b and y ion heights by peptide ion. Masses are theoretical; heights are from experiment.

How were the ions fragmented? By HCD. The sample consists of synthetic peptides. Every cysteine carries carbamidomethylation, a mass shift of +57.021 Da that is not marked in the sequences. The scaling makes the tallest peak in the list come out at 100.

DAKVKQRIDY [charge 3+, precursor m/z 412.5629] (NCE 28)
182.0812 57.9 <y1>
187.0713 17.1 <b2>
271.6685 2.6 <b5²⁺>
297.1081 14.5 <y2>
315.1663 7.9 <b3>
335.6978 2.6 <b6²⁺>
347.6796 2.6 <y5²⁺>
411.7271 15.8 <y6²⁺>
413.7483 19.7 <b7²⁺>
414.2347 21.1 <b4>
461.2613 47.4 <y7²⁺>
470.2903 43.4 <b8²⁺>
525.3087 100.0 <y8²⁺>
527.8038 65.8 <b9²⁺>
542.3297 2.6 <b5>
560.8273 43.4 <y9²⁺>
694.3519 19.7 <y5>
822.4468 10.5 <y6>
921.5153 6.6 <y7>

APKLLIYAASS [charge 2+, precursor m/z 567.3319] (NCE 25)
106.0499 9.0 <y1>
169.0972 11.0 <b2>
193.0819 99.0 <y2>
264.1190 12.0 <y3>
335.1561 13.0 <y4>
400.2574 19.0 <b7²⁺>
435.7760 39.0 <b8²⁺>
471.2946 20.0 <b9²⁺>
498.2195 15.0 <y5>
514.8106 21.0 <b10²⁺>
523.3602 20.0 <b5>
636.4443 50.0 <b6>
799.5076 40.0 <b7>
870.5447 66.0 <b8>
941.5818 100.0 <b9>

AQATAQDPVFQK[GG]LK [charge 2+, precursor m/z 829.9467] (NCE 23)
147.1128 6.0 <y1>
200.1030 29.0 <b2>
260.1969 7.0 <y2>
271.1401 22.0 <b3>
372.1878 21.0 <b4>
443.2249 17.0 <b5>
487.2951 2.0 <y7²⁺>
502.3347 13.0 <y3>
571.2834 16.0 <b6>
608.8379 2.0 <y9²⁺>
630.3933 14.0 <y4>
644.3564 6.0 <y10²⁺>
686.3104 40.0 <b7>
694.8802 29.0 <y11²⁺>
730.3988 45.0 <y12²⁺>
756.8939 6.0 <b13²⁺>
777.4617 18.0 <y5>
794.4281 5.0 <y13²⁺>
876.5302 2.0 <y6>
882.4316 7.0 <b9>
973.5829 100.0 <y7>
1029.5000 4.0 <b10>
1088.6099 59.0 <y8>
1157.5586 5.0 <b11>
1216.6685 44.0 <y9>
1287.7056 34.0 <y10>
1388.7533 19.0 <y11>
1399.6964 3.0 <b12>
1459.7904 15.0 <y12>
1512.7805 3.0 <b13>

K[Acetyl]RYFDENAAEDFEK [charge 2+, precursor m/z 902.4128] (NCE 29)
147.1128 73.0 <y1>
276.1554 53.0 <y2>
423.2238 100.0 <y3>
498.2327 43.0 <b7²⁺>
533.7513 49.0 <b8²⁺>
538.2507 64.0 <y4>
667.2933 33.0 <y5>
738.3304 14.0 <y6>
752.3726 73.0 <b5>
881.4152 17.0 <b6>
995.4581 18.0 <b7>
1052.4531 17.0 <y9>
1066.4952 26.0 <b8>
1137.5323 25.0 <b9>
1266.5750 49.0 <b10>
1381.6019 84.0 <b11>
1528.6703 25.0 <b12>

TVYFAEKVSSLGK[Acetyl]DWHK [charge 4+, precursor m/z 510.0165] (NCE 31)
147.1128 29.0 <y1>
201.1234 56.0 <b2>
406.7061 13.0 <y6²⁺>
470.2510 10.0 <y3>
550.2802 11.0 <y9²⁺>
558.6264 26.0 <y14³⁺>
585.2780 29.0 <y4>
599.8144 8.0 <y10²⁺>
612.9808 37.0 <y15³⁺>
613.3268 29.0 <b11²⁺>
663.8619 26.0 <y11²⁺>
728.3832 24.0 <y12²⁺>
755.3835 9.0 <y5>
763.9017 100.0 <y13²⁺>
812.4050 63.0 <y6>
837.4359 50.0 <y14²⁺>
1012.5211 11.0 <y8>
1099.5531 43.0 <y9>

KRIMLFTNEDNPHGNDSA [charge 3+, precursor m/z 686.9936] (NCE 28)
177.0870 55.0 <y2>
285.2033 5.0 <b2>
292.1139 5.0 <y3>
321.7096 15.0 <b5²⁺>
395.2438 40.0 <b6²⁺>
445.7677 40.0 <b7²⁺>
502.7891 40.0 <b8²⁺>
529.3279 25.0 <b4>
567.3104 60.0 <b9²⁺>
585.2263 10.0 <y11²⁺>
600.2372 40.0 <y6>
624.8239 50.0 <b10²⁺>
635.7502 10.0 <y12²⁺>
642.4120 55.0 <b5>
681.8453 30.0 <b11²⁺>
697.2900 100.0 <y7>
789.4804 80.0 <b6>
798.9012 20.0 <b13²⁺>
811.3329 30.0 <y8>
827.4119 10.0 <b14²⁺>
884.4334 15.0 <b15²⁺>
890.5281 30.0 <b7>
926.3599 80.0 <y9>
941.9468 55.0 <b16²⁺>
985.4629 25.0 <b17²⁺>
1004.5710 20.0 <b8>
1055.4025 40.0 <y10>
1169.4454 35.0 <y11>
1270.4930 10.0 <y12>

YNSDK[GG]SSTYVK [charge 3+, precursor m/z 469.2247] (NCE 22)
147.1128 16.0 <y1>
246.1812 9.0 <y2>
255.6497 2.0 <y4²⁺>
278.1135 40.0 <b2>
299.1658 5.0 <y5²⁺>
342.6818 6.0 <y6²⁺>
361.6588 21.0 <b5²⁺>
365.1456 5.0 <b3>
405.1748 11.0 <b6²⁺>
409.2445 16.0 <y3>
448.6909 4.0 <b7²⁺>
463.7507 25.0 <y7²⁺>
480.1725 14.0 <b4>
499.2147 1.0 <b8²⁺>
510.2922 36.0 <y4>
521.2642 11.0 <y8²⁺>
564.7802 100.0 <y9²⁺>
597.3243 56.0 <y5>
621.8017 66.0 <y10²⁺>
630.2806 2.0 <b10²⁺>
684.3563 57.0 <y6>
722.3104 5.0 <b5>
809.3424 3.0 <b6>
926.4942 2.0 <y7>
997.4221 2.0 <b8>
1041.5211 2.0 <y8>
1160.4855 2.0 <b9>